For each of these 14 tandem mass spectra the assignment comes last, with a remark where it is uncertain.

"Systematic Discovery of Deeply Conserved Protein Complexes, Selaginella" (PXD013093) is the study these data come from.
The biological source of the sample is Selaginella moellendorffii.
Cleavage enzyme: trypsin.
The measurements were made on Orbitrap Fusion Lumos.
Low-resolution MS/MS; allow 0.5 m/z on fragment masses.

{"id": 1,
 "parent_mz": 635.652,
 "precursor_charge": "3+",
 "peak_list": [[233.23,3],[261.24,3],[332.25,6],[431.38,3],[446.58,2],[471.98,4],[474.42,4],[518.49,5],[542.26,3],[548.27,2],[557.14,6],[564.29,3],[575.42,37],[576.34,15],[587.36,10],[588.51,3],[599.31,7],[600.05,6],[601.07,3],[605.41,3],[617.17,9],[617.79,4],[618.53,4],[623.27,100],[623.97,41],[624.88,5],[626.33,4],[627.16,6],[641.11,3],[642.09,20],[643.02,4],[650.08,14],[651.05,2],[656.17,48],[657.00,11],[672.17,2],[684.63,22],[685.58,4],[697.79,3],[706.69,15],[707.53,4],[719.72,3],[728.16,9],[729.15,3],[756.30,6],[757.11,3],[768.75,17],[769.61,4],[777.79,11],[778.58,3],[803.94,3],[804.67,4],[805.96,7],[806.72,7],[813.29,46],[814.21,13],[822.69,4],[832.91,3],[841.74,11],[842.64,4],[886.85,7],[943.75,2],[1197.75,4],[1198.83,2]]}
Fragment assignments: -
Rank 1: unassigned

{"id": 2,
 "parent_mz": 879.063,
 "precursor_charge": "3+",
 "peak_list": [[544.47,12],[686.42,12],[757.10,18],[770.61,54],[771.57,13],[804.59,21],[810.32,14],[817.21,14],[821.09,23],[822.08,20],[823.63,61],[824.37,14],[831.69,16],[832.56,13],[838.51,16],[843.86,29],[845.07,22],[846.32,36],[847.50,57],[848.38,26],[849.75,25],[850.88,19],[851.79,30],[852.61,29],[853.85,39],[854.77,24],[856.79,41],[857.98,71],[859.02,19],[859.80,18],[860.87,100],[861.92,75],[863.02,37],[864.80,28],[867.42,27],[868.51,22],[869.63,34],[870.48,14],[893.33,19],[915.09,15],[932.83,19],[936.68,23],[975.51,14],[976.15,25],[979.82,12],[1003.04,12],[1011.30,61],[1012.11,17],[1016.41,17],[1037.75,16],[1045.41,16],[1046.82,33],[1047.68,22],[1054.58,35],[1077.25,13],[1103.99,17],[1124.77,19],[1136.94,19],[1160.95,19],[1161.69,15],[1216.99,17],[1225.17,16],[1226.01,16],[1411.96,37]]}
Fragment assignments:
686.42  b7
817.21  y22+++
860.87  y15++
975.51  y17++
1011.30  y18++
1016.41  b19++
1046.82  y19++
1103.99  y20++
1160.95  y21++
1225.17  y22++
Rank 1: SVENNAATEDEIM(+15.99)EDAAQPVDKDK
Match confidence: 60%
Not ruled out: -

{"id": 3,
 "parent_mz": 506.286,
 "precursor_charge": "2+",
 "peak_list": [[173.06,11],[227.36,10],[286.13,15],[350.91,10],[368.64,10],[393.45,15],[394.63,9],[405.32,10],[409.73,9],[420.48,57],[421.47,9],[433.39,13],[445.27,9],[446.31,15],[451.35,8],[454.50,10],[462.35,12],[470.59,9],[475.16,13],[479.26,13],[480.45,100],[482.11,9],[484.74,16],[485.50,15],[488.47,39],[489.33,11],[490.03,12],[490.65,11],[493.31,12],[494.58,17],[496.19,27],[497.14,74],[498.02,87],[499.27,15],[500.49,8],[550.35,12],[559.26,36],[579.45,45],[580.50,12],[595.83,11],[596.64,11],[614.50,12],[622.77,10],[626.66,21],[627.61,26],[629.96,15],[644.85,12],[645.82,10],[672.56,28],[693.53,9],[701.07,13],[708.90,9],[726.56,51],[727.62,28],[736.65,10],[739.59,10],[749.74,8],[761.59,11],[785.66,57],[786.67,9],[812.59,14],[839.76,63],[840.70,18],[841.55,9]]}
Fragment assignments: -
Rank 1: no confident match

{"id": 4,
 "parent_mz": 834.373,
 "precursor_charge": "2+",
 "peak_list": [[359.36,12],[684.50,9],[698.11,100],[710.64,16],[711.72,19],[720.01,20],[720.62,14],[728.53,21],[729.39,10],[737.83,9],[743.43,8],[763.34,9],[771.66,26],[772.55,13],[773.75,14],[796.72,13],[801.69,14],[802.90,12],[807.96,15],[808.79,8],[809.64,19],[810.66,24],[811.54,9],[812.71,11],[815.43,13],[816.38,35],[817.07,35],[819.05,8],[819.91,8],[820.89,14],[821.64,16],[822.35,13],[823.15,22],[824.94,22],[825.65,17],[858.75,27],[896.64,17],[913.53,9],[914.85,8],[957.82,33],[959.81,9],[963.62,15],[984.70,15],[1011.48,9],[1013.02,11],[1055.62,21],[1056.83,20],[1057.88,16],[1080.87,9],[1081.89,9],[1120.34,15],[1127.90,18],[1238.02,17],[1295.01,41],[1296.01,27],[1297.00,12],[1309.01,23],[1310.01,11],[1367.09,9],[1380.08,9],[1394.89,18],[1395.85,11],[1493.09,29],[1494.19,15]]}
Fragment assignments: -
Rank 1: unidentified

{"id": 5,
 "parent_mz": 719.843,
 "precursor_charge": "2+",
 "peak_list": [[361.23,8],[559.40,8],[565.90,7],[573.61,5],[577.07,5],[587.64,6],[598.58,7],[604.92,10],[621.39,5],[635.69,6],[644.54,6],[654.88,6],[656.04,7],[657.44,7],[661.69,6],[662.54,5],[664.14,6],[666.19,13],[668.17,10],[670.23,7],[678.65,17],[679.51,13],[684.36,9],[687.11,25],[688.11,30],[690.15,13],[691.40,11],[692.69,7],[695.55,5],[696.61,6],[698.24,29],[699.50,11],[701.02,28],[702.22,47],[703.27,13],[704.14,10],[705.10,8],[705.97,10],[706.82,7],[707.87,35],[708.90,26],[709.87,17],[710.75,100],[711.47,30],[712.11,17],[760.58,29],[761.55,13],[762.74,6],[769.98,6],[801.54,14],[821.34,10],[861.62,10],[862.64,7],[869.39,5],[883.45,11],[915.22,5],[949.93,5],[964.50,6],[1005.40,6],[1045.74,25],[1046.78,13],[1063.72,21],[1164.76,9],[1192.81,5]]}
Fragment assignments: -
Rank 1: no confident match

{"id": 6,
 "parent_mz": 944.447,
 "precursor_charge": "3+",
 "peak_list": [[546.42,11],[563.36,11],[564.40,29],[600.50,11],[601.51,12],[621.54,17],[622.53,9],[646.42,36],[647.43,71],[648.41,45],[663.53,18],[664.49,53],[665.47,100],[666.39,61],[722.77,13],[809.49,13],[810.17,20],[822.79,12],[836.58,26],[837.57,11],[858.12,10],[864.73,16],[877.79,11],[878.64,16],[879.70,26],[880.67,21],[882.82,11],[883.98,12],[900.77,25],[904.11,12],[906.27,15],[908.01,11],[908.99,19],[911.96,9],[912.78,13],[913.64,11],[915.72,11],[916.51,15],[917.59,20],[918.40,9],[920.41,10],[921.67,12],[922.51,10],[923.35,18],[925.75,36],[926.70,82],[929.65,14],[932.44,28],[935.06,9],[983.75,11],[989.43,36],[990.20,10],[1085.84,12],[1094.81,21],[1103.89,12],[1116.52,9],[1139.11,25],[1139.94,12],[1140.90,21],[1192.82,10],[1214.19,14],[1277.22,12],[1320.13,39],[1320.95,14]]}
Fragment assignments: -
Rank 1: not identified

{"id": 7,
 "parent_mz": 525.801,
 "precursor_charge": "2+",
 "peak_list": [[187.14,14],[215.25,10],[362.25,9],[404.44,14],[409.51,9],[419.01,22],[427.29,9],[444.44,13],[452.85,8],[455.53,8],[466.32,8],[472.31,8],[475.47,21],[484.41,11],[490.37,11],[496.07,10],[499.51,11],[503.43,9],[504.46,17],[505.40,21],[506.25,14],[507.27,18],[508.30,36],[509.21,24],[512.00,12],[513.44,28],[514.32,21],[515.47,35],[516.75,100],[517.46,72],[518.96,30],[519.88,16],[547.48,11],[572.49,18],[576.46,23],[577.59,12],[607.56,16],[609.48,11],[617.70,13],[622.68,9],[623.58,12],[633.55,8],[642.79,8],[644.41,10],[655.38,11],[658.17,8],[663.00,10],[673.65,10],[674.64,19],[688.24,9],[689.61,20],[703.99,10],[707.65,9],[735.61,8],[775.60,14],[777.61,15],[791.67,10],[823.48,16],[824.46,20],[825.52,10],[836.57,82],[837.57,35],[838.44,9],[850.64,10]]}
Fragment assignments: -
Rank 1: unidentified

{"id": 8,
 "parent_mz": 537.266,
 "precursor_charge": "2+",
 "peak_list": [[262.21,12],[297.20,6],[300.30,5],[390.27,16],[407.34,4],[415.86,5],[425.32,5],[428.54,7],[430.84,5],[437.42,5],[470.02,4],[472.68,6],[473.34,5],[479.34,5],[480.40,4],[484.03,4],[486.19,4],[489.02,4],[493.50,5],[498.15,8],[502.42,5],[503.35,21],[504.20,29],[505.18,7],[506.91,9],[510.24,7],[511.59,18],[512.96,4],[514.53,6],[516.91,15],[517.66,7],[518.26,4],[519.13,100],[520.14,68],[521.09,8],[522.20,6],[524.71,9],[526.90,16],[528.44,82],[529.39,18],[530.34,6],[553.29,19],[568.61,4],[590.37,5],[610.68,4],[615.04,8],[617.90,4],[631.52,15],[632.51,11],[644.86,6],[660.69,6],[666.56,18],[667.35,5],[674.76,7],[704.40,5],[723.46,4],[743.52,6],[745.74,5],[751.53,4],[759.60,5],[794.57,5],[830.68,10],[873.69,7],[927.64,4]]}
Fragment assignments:
262.21  y2
297.20  b3-H2O
390.27  y3
425.32  b4-H2O
503.35  y4
528.44  parent-H2O++
553.29  b5-H2O
631.52  y5
830.68  y7
Rank 1: ENAQQLQDK
Match confidence: 99%
Not ruled out: -

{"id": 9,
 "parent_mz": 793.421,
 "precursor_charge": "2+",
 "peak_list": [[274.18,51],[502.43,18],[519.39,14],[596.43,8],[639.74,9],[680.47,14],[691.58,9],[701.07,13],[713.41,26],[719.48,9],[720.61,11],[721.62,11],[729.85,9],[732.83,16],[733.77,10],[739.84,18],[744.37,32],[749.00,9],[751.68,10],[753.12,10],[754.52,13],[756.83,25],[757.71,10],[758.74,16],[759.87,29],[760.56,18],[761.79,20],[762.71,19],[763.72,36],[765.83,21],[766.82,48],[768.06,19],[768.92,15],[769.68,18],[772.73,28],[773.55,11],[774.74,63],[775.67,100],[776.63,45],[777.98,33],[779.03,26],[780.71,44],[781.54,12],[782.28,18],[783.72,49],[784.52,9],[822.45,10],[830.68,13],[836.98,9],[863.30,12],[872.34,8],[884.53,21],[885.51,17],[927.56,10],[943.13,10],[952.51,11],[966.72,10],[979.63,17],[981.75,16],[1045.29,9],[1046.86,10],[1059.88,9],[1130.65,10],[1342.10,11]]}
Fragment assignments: -
Rank 1: none found

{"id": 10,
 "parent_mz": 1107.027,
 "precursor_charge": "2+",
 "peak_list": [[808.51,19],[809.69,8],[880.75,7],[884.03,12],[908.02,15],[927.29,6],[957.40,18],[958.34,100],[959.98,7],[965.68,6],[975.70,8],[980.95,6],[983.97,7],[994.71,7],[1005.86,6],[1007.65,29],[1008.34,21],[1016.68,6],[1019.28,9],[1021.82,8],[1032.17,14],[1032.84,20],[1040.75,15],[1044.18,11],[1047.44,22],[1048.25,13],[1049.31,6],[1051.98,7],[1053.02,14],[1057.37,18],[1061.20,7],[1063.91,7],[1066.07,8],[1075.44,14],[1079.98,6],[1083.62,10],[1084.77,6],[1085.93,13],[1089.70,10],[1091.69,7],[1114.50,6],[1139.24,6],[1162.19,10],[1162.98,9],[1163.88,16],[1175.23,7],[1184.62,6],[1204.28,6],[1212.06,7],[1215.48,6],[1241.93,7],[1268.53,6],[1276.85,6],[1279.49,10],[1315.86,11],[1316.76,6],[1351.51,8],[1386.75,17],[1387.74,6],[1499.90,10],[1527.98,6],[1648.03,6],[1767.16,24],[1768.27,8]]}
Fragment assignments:
880.75  b9-H2O
884.03  y16++
975.70  y8
1091.69  b11-H2O
1315.86  y11
1316.76  y11 isotope
1386.75  y12
1387.74  y12 isotope
1499.90  y13
1767.16  y16
1768.27  y16 isotope
Rank 1: M(+15.99)LSVPGLIAPNEIHDDM(+15.99)LDT
Match confidence: 80%
Not ruled out: -

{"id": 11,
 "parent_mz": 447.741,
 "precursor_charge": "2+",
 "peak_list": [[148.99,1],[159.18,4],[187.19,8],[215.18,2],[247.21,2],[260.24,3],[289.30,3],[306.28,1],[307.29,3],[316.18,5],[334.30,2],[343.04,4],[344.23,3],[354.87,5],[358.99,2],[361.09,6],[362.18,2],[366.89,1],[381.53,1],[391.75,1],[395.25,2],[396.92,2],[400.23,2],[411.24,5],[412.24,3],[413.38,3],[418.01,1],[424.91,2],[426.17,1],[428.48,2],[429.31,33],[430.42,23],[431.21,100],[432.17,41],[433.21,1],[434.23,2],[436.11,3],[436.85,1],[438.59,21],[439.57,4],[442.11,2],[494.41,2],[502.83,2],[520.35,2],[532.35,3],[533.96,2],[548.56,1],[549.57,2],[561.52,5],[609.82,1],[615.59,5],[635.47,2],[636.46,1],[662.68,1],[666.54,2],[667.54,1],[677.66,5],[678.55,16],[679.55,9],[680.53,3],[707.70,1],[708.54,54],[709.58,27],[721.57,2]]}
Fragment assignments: -
Rank 1: none found

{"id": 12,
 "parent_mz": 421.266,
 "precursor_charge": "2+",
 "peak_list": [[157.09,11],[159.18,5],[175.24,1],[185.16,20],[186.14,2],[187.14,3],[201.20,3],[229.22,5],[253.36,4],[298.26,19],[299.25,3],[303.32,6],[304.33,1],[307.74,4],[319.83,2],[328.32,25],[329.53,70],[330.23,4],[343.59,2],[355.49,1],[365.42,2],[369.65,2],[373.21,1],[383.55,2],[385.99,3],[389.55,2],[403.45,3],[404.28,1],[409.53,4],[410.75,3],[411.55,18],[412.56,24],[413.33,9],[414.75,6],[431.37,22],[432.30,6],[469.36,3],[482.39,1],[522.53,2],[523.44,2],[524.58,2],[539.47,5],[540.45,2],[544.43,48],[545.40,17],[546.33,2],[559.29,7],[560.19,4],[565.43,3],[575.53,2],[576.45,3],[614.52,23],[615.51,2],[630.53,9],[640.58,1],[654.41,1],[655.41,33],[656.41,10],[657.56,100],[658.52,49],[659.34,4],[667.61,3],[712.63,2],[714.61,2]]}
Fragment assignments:
175.24  y1
185.16  b2
298.26  b3
303.32  y2
329.53  y5++
385.99  y6++
411.55  b4
412.56  parent-H2O++
431.37  y3
432.30  y3 isotope
522.53  b5-NH3
539.47  b5
540.45  b5 isotope
544.43  y4
545.40  y4 isotope
657.56  y5
658.52  y5 isotope
667.61  b6
Rank 1: AIIIQQR
Match confidence: 90%
Not ruled out: -

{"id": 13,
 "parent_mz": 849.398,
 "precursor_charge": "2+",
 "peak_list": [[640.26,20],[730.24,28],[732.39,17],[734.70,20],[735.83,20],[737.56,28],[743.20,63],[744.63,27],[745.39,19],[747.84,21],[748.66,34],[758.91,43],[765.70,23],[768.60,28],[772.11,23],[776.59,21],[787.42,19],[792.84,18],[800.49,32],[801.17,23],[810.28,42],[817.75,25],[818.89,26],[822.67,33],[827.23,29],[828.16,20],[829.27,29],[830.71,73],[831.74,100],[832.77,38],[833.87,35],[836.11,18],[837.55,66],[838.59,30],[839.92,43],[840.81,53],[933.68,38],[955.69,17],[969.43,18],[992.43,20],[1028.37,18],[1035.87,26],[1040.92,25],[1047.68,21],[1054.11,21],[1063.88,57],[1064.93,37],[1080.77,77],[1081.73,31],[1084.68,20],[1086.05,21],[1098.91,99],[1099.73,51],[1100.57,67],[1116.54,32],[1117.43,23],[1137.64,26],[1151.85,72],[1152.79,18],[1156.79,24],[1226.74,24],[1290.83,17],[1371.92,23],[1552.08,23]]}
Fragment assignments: -
Rank 1: unassigned

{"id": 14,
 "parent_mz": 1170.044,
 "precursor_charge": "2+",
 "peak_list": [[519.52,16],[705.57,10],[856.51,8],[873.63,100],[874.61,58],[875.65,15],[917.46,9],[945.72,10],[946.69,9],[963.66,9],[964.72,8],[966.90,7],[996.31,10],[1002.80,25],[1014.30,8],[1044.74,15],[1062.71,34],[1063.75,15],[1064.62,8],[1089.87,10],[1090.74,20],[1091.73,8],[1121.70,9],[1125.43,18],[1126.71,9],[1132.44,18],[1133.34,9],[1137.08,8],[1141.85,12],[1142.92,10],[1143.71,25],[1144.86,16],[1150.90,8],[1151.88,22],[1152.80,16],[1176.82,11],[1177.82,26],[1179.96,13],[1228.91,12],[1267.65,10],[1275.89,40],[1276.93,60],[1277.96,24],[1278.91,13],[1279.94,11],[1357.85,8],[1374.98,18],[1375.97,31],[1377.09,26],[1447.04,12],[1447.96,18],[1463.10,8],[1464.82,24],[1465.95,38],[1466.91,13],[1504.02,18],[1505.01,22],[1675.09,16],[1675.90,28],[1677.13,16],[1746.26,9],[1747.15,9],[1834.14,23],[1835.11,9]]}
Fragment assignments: -
Rank 1: no reliable match